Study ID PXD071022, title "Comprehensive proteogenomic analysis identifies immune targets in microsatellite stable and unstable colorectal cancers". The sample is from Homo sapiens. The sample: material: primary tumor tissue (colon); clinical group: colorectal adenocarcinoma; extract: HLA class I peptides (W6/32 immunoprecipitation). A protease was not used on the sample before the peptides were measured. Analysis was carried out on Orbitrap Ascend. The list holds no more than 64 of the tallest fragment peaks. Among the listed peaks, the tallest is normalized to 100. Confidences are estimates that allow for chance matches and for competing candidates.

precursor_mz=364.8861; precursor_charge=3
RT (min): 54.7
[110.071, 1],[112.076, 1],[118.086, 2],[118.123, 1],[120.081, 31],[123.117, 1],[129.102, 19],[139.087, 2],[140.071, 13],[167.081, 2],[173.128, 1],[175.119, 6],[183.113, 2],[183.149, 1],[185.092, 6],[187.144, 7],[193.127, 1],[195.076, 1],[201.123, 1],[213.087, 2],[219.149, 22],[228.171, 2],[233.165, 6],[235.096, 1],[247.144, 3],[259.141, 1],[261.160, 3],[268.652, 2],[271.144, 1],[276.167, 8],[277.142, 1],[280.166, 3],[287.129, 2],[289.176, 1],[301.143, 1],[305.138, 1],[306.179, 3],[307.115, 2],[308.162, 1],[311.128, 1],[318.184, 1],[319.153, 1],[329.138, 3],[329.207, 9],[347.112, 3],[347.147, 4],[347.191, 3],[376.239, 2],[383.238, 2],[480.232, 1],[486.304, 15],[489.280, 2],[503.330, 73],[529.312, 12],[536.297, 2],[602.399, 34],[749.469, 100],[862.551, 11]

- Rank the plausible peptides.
  ETIFVKVTR (99%)

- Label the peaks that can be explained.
  120.081 immonium F | 173.128 VT-CO internal | 175.119 y1 | 183.113 VT-H2O internal | 201.123 VT internal | 213.087 b2-H2O | 219.149 FV-CO internal | 228.171 VK internal | 233.165 IF-CO internal | 247.144 FV internal | 259.141 y2-NH3 | 261.160 IF internal | 276.167 y2 | 486.304 y4-NH3 | 503.330 y4 | 602.399 y5 | 749.469 y6 | 862.551 y7

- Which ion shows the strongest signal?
  Peak at m/z 749.469, assigned y6: the last 6 residues (FVKVTR), charge 1+.